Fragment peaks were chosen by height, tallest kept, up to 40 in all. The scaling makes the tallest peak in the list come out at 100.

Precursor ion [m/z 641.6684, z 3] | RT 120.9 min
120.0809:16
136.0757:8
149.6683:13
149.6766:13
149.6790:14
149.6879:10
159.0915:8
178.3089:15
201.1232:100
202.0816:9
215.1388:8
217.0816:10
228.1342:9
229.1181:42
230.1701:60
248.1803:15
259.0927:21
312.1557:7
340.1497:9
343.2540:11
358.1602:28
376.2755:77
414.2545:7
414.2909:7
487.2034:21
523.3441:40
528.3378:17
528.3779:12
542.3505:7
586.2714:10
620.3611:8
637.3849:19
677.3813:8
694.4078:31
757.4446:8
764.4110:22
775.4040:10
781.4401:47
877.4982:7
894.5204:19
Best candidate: DLEEVLNSELSGNFK(tmt) [confident]
Calculated monoisotopic mass: 1921.9836 Da; Intensity explained: 76%; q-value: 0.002; From protein: Annexin A13 (Anxa13, Q99JG3); Residues: 64-78; Protein's organism: Mus musculus; Measured neutral mass: 1921.983 Da; Order not fixed by the main ion series: D1-L2, L6-E9
Marked peaks: 201.12 a2, 376.28 y1, 230.17 cleaved tag, 781.44 y5, 229.12 b2, 523.34 y2, 694.41 y4, 358.16 b3, 764.41 y5-NH3, 259.09 EE internal, 487.20 b4, 894.52 y6, 637.38 y3, 120.08 immonium F, 586.27 b5, 217.08 SE internal, 228.13 LN internal, 340.15 b3-H2O, 202.08 NS internal, 677.38 y4-NH3, 620.36 y3-NH3, 877.50 y6-NH3

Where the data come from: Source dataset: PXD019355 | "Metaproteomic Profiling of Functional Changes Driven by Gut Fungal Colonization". The sample was prepared from Mus musculus. The enzyme used for digestion was trypsin. Setup: Orbitrap Fusion Lumos, HCD.